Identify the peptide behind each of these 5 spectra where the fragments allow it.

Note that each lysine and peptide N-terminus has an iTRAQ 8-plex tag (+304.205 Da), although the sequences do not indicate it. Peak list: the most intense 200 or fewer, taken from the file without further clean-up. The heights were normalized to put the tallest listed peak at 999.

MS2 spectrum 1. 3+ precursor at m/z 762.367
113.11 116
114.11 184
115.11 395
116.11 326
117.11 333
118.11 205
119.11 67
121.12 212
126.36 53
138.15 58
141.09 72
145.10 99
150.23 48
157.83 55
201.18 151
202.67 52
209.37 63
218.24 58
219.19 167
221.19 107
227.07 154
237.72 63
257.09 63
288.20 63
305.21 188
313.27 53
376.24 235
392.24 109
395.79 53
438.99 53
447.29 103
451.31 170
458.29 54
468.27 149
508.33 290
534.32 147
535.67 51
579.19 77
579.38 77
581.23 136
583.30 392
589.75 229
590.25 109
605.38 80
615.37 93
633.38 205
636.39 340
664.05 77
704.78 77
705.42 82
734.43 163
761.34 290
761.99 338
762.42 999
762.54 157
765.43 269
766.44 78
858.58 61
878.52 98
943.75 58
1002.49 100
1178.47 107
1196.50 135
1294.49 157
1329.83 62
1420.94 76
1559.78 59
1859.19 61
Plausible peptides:
1) YDSS[Phospho]NNNDLIEGAGK	more likely than not
2) YDS[Phospho]SNNNDLIEGAGK	less likely
Annotation, taking the likeliest candidate:
tag reporter	113.11
tag reporter	114.11
tag reporter	115.11
tag reporter	116.11
tag reporter	117.11
tag reporter	118.11
tag reporter	119.11
tag reporter	121.12
cleaved tag	305.21
y1	451.31
b1	468.27
y2	508.33
y3	579.38
b2	583.30
y4	636.39
y5	765.43
y6	878.52
b8-H3PO4	1196.50
b8	1294.49

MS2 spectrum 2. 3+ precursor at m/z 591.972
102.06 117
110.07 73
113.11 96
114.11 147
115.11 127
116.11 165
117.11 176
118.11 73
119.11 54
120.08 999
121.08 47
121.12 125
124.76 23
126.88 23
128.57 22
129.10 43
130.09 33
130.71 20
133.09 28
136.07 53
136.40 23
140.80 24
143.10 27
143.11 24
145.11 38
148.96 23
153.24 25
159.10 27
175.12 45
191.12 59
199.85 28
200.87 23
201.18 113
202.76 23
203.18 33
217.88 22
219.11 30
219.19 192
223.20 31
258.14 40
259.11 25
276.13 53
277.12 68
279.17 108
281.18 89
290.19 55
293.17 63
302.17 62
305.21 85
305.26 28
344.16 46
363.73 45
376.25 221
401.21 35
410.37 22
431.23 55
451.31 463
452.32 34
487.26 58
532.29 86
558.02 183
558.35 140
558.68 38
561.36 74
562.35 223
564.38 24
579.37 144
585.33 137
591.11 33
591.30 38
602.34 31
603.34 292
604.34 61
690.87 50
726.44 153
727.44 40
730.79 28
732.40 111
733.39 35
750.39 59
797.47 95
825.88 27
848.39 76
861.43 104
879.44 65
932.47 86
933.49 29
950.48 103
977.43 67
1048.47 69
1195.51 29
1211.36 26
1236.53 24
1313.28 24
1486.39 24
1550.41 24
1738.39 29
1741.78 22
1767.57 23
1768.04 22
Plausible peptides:
1) ASS[Phospho]AFEAFQK	more likely than not
2) AS[Phospho]SAFEAFQK	less likely
From protein: Uncharacterized protein (PHATRDRAFT_45225, B7FWW8)
Annotation, taking the likeliest candidate:
Imm-E	102.06
tag reporter	113.11
tag reporter	114.11
tag reporter	115.11
tag reporter	116.11
tag reporter	117.11
tag reporter	118.11
tag reporter	119.11
tag reporter	121.12
y2²⁺	290.19
y3²⁺	363.73
b1	376.25
y1	451.31
y1 M+1	452.32
b3-H3PO4	532.29
y2-H2O	561.36
y2-NH3	562.35
y2	579.37
b4-H3PO4	603.34
b4-H3PO4 M+1	604.34
y3	726.44
y3 M+1	727.44
b5-H3PO4	750.39
y4	797.47
b5	848.39
b6-H3PO4	879.44
b7-H3PO4	950.48
b6	977.43
b7	1048.47
b8	1195.51

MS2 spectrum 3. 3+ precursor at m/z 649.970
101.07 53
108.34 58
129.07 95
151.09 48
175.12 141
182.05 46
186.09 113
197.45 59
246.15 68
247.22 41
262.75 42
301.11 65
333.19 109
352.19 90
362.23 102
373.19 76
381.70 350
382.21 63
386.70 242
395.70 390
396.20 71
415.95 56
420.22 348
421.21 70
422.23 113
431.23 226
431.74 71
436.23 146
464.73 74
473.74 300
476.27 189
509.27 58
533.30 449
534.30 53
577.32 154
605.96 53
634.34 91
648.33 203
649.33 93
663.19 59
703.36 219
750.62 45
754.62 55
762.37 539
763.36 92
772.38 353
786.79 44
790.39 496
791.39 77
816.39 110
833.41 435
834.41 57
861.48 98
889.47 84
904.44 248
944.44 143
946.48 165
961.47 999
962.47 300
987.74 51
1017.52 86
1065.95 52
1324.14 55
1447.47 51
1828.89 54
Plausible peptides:
1) GNTGS[Phospho]SVGAANDLSSAR	highly likely
2) GNTGSS[Phospho]VGAANDLSSAR	less likely
Backbone bonds with an ion: 14 of 16
From protein: Uncharacterized protein (PHATRDRAFT_42689, B7FP70)
Order taken from the database: S5-V7
Annotation, taking the likeliest candidate:
internal GA-CO	101.07
internal GA	129.07
y1	175.12
internal AN	186.09
y2	246.15
internal AND	301.11
y3	333.19
b1	362.23
y4	420.22
b2	476.27
y5	533.30
b3	577.32
b4	634.34
y6	648.33
y6 M+1	649.33
b5-H3PO4	703.36
y7	762.37
b6-H3PO4	790.39
y8-NH3	816.39
y8	833.41
y8 M+1	834.41
b7-H3PO4	889.47
y9	904.44
y10-NH3	944.44
b8-H3PO4	946.48
y10	961.47
y10 M+1	962.47
b9-H3PO4	1017.52

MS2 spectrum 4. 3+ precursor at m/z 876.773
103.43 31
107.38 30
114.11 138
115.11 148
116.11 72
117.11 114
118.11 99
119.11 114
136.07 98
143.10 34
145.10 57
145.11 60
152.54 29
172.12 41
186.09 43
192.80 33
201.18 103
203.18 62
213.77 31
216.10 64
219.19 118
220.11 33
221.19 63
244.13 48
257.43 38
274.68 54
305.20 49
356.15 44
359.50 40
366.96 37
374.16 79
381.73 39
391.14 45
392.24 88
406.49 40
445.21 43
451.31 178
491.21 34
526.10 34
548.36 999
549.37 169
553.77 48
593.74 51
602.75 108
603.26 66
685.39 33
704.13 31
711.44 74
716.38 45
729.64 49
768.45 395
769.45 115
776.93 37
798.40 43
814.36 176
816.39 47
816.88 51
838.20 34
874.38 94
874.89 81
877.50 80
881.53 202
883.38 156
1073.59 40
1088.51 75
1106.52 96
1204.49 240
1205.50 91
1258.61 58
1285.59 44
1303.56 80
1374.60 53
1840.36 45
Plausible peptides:
1) SSS[Phospho]PASSTDVASTNALGYPK	highly likely
2) SS[Phospho]SPASSTDVASTNALGYPK	less likely
Backbone bonds with an ion: 10 of 19
From protein: Uncharacterized protein (PTTT1_LOCUS30973, A0A8J9X3W0)
Order taken from the database: S2-A5, S6-D9, S12-A15
Annotation, taking the likeliest candidate:
tag reporter	114.11
tag reporter	115.11
tag reporter	116.11
tag reporter	117.11
tag reporter	118.11
tag reporter	119.11
Imm-Y	136.07
internal TN	216.10
y2²⁺	274.68
internal ASTN	374.16
internal SSTD	391.14
b1	392.24
y1	451.31
y2	548.36
y2 M+1	549.37
y3	711.44
b5-H3PO4	716.38
y4	768.45
y4 M+1	769.45
b5	814.36
y5	881.53
b6-H2O	883.38
b9-H3PO4	1106.52
b9	1204.49
b9 M+1	1205.50
b10	1303.56
b11	1374.60

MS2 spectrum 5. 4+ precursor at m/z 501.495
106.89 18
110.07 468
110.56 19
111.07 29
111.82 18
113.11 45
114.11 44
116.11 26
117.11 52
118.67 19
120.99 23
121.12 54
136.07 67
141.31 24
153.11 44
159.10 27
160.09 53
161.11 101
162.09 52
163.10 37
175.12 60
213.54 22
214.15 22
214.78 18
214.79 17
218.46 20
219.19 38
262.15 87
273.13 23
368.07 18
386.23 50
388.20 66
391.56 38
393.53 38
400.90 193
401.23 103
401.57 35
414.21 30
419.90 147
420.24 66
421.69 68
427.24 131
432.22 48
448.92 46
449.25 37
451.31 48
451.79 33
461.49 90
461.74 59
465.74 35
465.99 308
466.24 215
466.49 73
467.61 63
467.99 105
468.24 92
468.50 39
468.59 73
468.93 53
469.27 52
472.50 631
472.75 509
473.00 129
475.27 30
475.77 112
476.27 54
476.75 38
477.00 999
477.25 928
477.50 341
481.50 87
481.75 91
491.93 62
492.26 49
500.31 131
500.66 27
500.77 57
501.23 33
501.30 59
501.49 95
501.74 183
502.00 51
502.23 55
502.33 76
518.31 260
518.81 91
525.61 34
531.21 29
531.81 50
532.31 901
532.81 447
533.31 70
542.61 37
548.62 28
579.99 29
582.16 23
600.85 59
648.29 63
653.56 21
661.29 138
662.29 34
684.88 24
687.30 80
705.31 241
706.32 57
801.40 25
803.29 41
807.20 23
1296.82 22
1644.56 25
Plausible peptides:
1) GATRYPLHGSETS[Phospho]SR	about even
2) GATRYPLHGSET[Phospho]SSR	less likely
From protein: Uncharacterized protein (PHATRDRAFT_44887, B7FW07)
Annotation, taking the likeliest candidate:
Imm-H	110.07
Imm-H M+1	111.07
tag reporter	113.11
tag reporter	114.11
tag reporter	116.11
tag reporter	117.11
tag reporter	121.12
Imm-Y	136.07
y1	175.12
y2	262.15
b8³⁺	400.90
b8³⁺ M+1	401.23
b9³⁺	419.90
b9³⁺ M+1	420.24
y8-H3PO4²⁺	421.69
b5²⁺	427.24
y4-H3PO4	432.22
b10³⁺	448.92
b10³⁺ M+1	449.25
b6²⁺	475.77
b6²⁺ M+1	476.27
precursor-H3PO4⁴⁺	477.00
precursor-H3PO4⁴⁺ M+1	477.25
precursor-H3PO4⁴⁺ M+2	477.50
b11³⁺	491.93
b11³⁺ M+1	492.26
precursor⁴⁺	501.49
precursor⁴⁺ M+1	501.74
precursor⁴⁺ M+2	502.00
b12³⁺	525.61
b7²⁺	532.31
b7²⁺ M+1	532.81
b7²⁺ M+2	533.31
b8²⁺	600.85
y6-H3PO4	648.29
y7-H3PO4	705.31
y7-H3PO4 M+1	706.32
y7	803.29

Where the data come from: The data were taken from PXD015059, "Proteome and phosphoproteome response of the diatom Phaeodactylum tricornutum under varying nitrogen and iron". Sample: Phaeodactylum tricornutum. Proteins were subjected to digestion with trypsin. The instrument in this experiment was LTQ Orbitrap Velos.